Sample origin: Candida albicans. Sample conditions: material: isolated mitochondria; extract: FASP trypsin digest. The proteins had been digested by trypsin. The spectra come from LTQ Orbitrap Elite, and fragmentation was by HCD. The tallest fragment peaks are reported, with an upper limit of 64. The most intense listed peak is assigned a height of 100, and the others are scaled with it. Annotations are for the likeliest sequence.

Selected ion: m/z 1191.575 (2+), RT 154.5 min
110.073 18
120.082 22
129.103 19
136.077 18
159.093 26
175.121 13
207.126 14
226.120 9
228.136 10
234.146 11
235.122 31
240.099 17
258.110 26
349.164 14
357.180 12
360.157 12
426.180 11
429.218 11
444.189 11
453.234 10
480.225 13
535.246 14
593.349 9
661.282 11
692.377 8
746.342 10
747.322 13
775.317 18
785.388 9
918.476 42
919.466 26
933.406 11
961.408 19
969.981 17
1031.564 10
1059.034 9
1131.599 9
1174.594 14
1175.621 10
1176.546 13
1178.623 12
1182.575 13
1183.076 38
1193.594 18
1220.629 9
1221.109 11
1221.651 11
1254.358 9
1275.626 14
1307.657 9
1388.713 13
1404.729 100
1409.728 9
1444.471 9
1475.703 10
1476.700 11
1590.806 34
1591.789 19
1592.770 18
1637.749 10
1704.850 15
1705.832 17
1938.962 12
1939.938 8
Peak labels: {"175.121": "y1 +R", "480.225": "y4 +MSS", "692.377": "y6 +IV", "918.476": "y8 +PE", "1031.564": "y9 +I", "1178.623": "y10 +F", "1307.657": "y11 +E", "1404.729": "y12 +P", "1590.806": "y13 +W", "1704.850": "y14 +N", "1938.962": "y16 +PH", "969.981": "y16²⁺", "258.110": "b2 +QE", "444.189": "b3 +W", "240.099": "b2-H2O", "426.180": "b3-H2O", "661.282": "b5-NH3", "775.317": "b6-NH3", "961.408": "b7-NH3", "1182.575": "precursor-H2O²⁺", "1183.076": "precursor-NH3²⁺", "207.126": "PH-CO internal", "235.122": "PH internal", "349.164": "PHN internal", "535.246": "WPHN internal", "110.073": "imm H", "120.082": "imm F", "159.093": "imm W"}
Interpretation: QEWPHNWPEFIPEIVMSSR
Estimated confidence: confident
Modified residues: none
Formula: C110H156N28O30S
Theoretical neutral mass: 2381.1263 Da
Share of listed intensity explained: 57%
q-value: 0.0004
Taxon: Candida albicans
Residues the ladder does not order: Q1-E2, P4-H5, P12-E13, I14-V15, M16-S18